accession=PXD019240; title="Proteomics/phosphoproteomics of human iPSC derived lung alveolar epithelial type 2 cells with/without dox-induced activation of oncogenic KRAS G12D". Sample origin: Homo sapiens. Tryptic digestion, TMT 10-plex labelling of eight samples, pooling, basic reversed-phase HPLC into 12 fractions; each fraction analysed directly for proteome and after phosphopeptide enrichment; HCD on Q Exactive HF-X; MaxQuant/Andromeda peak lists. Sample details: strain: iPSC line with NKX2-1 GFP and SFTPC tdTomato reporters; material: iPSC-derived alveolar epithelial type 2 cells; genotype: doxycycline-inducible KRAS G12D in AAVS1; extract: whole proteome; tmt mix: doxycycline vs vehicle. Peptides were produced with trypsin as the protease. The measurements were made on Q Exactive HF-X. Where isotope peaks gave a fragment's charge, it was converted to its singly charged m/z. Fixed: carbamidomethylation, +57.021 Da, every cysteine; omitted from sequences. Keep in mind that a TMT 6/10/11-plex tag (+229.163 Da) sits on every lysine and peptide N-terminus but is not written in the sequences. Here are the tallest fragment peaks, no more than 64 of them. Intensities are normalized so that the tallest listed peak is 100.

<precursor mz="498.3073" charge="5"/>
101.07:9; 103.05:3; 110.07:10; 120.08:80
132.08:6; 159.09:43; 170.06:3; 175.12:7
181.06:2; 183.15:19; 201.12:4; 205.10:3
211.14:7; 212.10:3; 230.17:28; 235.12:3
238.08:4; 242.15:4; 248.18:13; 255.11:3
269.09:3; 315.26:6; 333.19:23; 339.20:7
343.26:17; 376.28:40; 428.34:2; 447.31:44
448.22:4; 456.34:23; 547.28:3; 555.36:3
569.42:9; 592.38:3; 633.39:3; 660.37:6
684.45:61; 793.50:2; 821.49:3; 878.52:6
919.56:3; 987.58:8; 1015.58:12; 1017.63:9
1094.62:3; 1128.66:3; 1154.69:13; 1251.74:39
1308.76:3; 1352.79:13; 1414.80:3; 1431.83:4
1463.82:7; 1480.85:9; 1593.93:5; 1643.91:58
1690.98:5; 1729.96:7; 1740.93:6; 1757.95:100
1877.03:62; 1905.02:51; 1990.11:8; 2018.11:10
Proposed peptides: {"LLLDIPLQTPHKLVDTGR": 0.99}
PTMs: only the fixed ones
Chemical formula: C108[13C]8H197N27[15N]2O30
Monoisotopic mass: 2486.4990 Da
Precursor error: +0.4 ppm
Matched intensity: 33%
Bond coverage: 16 of 17
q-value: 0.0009
Order not fixed by the main ion series: T16-G17
Assignments:
101.07:9 Q immonium; 103.05:3 ?; 110.07:10 H immonium; 120.08:80 ?
132.08:6 ?; 159.09:43 ?; 170.06:3 ?; 175.12:7 y1
181.06:2 ?; 183.15:19 ?; 201.12:4 ?; 205.10:3 ?
211.14:7 ?; 212.10:3 ?; 230.17:28 tag ion; 235.12:3 ?
238.08:4 ?; 242.15:4 ?; 248.18:13 ?; 255.11:3 ?
269.09:3 ?; 315.26:6 a1; 333.19:23 y3; 339.20:7 internal PLQ
343.26:17 b1; 376.28:40 ?; 428.34:2 a2; 447.31:44 ?
448.22:4 y4; 456.34:23 b2; 547.28:3 y5; 555.36:3 ?
569.42:9 b3; 592.38:3 internal PHK; 633.39:3 ?; 660.37:6 y6
684.45:61 b4; 793.50:2 ?; 821.49:3 ?; 878.52:6 ?
919.56:3 internal PHKLVD; 987.58:8 ?; 1015.58:12 ?; 1017.63:9 y7
1094.62:3 ?; 1128.66:3 ?; 1154.69:13 y8; 1251.74:39 y9
1308.76:3 ?; 1352.79:13 y10; 1414.80:3 ?; 1431.83:4 ?
1463.82:7 y11-NH3; 1480.85:9 y11; 1593.93:5 y12; 1643.91:58 ?
1690.98:5 y13; 1729.96:7 ?; 1740.93:6 ?; 1757.95:100 ?
1877.03:62 ?; 1905.02:51 ?; 1990.11:8 ?; 2018.11:10 ?